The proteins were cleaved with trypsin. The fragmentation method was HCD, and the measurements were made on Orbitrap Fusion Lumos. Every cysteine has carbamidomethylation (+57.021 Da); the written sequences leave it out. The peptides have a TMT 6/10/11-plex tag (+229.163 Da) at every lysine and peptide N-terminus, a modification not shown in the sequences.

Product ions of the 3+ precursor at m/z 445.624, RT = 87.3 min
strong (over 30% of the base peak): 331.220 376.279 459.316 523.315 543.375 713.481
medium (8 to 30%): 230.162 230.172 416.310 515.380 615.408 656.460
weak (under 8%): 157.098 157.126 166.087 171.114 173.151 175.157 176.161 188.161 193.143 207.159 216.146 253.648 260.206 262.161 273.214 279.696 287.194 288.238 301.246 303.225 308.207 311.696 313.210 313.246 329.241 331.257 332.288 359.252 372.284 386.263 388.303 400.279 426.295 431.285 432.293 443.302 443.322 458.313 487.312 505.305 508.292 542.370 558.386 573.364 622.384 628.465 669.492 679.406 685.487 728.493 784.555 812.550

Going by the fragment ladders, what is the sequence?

The precursor sits at m/z 445.624 with charge 3+, so the neutral mass is 1333.850 Da.

y ladder from the C-terminus, baseline water + proton = 19.018:
y1 376.279: +357.261 = K(+229.16)
y2 523.315: +147.036 = M(+15.99)
y3 622.384: +99.069 = V
y4 679.406: +57.022 = G
From the end of the y ladder to the whole peptide (MH+): 655.45 = an unread stretch

b ladder from the N-terminus, baseline proton = 1.007:
b1 331.220: +330.213 = T with the terminal +229.16
b3 543.375: +212.155 = possibly L/I + V (order not shown)
b4 656.460: +113.085 = L/I
b5 713.481: +57.021 = G
b6 812.550: +99.069 = V
Beyond the last b ion, up to the whole peptide (MH+, less water): 504.30 = possibly K(+229.16) + M(+15.99) (order not shown)

Reading, N- to C-terminus: T[212.155 Da]LGVM(ox)K (unresolved stretches are given as masses). L stands for leucine or isoleucine, which have the same mass.

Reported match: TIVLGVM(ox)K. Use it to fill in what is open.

Gap 212.155 -> IV (212.152)
The peptide's calculated mass is 1333.841 Da.

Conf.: secure
Identified fragments: 157.10 [internal GV] | 171.11 [internal LG] | 230.16 [y2-CH4SO^2] | 230.17 [whole tag] | 253.65 [y2-NH3^2] | 262.16 [y2^2] | 279.70 [y3-CH4SO^2] | 303.23 [a1] | 311.70 [y3^2] | 331.22 [b1] | 359.25 [y1-NH3] | 376.28 [y1] | 416.31 [a2] | 426.30 [b2-H2O] | 459.32 [y2-CH4SO] | 505.31 [y2-H2O] | 515.38 [a3] | 523.32 [y2] | 543.38 [b3] | 558.39 [y3-CH4SO] | 615.41 [y4-CH4SO] | 622.38 [y3] | 628.47 [a4] | 656.46 [b4] | 679.41 [y4] | 685.49 [a5] | 713.48 [b5] | 728.49 [y5-CH4SO] | 784.56 [a6] | 812.55 [b6]